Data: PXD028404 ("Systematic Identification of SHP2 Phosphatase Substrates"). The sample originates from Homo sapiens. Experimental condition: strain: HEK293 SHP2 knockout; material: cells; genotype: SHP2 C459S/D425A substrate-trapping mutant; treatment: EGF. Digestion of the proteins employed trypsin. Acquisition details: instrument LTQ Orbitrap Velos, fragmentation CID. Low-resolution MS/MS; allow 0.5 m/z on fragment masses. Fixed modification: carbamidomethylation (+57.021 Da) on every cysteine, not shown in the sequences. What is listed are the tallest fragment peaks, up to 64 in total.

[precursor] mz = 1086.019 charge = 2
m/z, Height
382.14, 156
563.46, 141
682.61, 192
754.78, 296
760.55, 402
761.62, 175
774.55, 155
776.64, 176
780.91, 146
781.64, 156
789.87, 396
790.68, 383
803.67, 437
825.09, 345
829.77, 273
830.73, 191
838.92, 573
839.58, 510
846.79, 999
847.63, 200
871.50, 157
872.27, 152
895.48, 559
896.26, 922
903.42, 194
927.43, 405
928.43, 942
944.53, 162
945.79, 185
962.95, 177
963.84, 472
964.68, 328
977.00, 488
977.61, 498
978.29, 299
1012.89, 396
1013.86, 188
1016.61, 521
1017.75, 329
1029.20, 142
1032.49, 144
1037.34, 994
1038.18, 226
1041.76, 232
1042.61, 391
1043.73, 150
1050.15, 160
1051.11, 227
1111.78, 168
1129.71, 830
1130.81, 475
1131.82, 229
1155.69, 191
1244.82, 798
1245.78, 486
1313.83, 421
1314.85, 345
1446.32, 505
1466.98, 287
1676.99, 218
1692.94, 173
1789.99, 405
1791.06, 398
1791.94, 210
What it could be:
1) LPSPPGPQELLDS[Phospho]PPALYAE: high
Mods: phosphorylation on S13; Chemical formula: C96H148N21O34P; Calculated mass: 2170.0235 Da; Protein match: Docking protein 1 (DOK1, Q99704); Position in protein: 279-298; Termini: one end was not made by the enzyme; Residues whose order the peaks leave open: L1-Q8, P14-A16, Y18-E20
Assigned peaks: 382.14: y(3), 760.55: y(7), 927.43: y(8), 1042.61: y(9), 1155.69: y(10), 774.55: b(8), 903.42: b(9), 1016.61: b(10), 1129.71: b(11), 1244.82: b(12), 1676.99: b(16), 1789.99: b(17), 944.53: y(9)-H3PO4, 1111.78: b(11)-H2O, 1313.83: b(13)-H3PO4, 1037.34: prec-H3PO4++, 761.62: y(7) isotope, 1017.75: b(10) isotope, 1043.73: y(9) isotope, 1130.81: b(11) isotope, 1245.78: b(12) isotope, 1314.85: b(13)-H3PO4 isotope, 1791.06: b(17) isotope